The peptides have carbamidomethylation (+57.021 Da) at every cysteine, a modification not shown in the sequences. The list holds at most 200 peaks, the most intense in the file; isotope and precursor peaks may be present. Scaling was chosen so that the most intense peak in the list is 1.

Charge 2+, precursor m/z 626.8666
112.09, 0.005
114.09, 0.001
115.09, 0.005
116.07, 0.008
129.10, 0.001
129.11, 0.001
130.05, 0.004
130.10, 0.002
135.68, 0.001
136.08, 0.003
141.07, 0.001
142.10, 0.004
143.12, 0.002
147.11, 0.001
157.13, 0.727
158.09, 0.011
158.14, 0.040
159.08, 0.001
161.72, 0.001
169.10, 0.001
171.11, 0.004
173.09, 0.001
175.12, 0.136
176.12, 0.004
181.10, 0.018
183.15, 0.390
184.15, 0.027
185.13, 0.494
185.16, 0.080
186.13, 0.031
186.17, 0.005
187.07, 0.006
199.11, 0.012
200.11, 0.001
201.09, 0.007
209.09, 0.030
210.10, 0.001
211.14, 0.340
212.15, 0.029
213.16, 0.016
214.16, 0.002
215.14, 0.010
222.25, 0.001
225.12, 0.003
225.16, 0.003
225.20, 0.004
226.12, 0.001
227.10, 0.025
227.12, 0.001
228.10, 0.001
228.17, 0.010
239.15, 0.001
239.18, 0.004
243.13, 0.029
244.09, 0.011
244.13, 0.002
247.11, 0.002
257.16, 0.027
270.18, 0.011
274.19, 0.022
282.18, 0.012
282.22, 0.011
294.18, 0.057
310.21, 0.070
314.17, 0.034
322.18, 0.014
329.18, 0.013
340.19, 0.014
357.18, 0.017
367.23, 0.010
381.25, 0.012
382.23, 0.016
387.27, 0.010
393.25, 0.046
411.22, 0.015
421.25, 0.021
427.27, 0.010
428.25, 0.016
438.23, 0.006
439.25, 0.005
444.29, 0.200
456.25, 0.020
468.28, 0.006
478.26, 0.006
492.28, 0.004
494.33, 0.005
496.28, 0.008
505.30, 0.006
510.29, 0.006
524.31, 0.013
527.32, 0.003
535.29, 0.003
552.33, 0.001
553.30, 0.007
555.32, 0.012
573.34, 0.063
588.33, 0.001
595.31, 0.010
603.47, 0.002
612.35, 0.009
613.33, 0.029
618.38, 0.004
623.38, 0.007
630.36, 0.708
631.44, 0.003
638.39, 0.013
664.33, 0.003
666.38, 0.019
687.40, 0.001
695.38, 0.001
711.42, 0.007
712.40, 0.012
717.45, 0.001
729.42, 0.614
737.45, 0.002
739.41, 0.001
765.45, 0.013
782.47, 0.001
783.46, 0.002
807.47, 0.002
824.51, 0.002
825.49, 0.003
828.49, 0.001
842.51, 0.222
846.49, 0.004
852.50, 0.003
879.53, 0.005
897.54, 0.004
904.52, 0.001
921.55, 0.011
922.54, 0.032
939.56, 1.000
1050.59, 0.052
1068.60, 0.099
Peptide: ALEPLVGEGLVR, near certain
Chemical formula: C56H97N15O17
Precursor mass error: -0.0 ppm
Explained intensity: 93%
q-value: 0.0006
Fragment annotation: 175.12 (y1), 274.19 (y2), 387.27 (y3), 444.29 (y4), 573.34 (y5), 630.36 (y6), 729.42 (y7), 842.51 (y8), 939.56 (y9), 1068.60 (y10), 185.13 (b2), 314.17 (b3), 411.22 (b4), 524.31 (b5), 623.38 (b6), 158.09 (y1-NH3), 257.16 (y2-NH3), 427.27 (y4-NH3), 612.35 (y6-H2O), 613.33 (y6-NH3), 711.42 (y7-H2O), 712.40 (y7-NH3), 825.49 (y8-NH3), 921.55 (y9-H2O), 922.54 (y9-NH3), 1050.59 (y10-H2O), 157.13 (a2), 143.12 (int GL-CO), 159.08 (int GE-CO), 171.11 (int GL), 183.15 (int PL-CO), 185.16 (int LV-CO), 187.07 (int GE), 199.11 (int EP-CO), 209.09 (int EP-H2O), 211.14 (int PL), 213.16 (int LV), 215.14 (int LE-CO), 225.12 (int LE-H2O), 227.10 (int EP), 243.13 (int LE), 244.09 (int GEG), 270.18 (int LVG), 310.21 (int PLV), 322.18 (int LEP-H2O), 340.19 (int LEP), 357.18 (int GEGL), 367.23 (int PLVG), 439.25 (int EPLV), 496.28 (int PLVGE), 553.30 (int PLVGEG), 112.09 (Imm-R-NH3), 129.11 (Imm-R), 158.14 (a2+i), 176.12 (y1+i), 184.15 (int PL-CO+i), 186.13 (b2+i), 186.17 (int LV-CO+i), 200.11 (int EP-CO+i), 210.10 (int EP-H2O+i), 212.15 (int PL+i), 228.10 (int EP+i)

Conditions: Species listed for the study: Spodoptera frugiperda and Trichoplusia ni. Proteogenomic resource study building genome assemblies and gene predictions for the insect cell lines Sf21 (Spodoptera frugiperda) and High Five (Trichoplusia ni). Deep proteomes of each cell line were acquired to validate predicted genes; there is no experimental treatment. Digestion: trypsin. These are deconvoluted peaks, so an ion of higher charge, the precursor included, can appear at its 1+ m/z.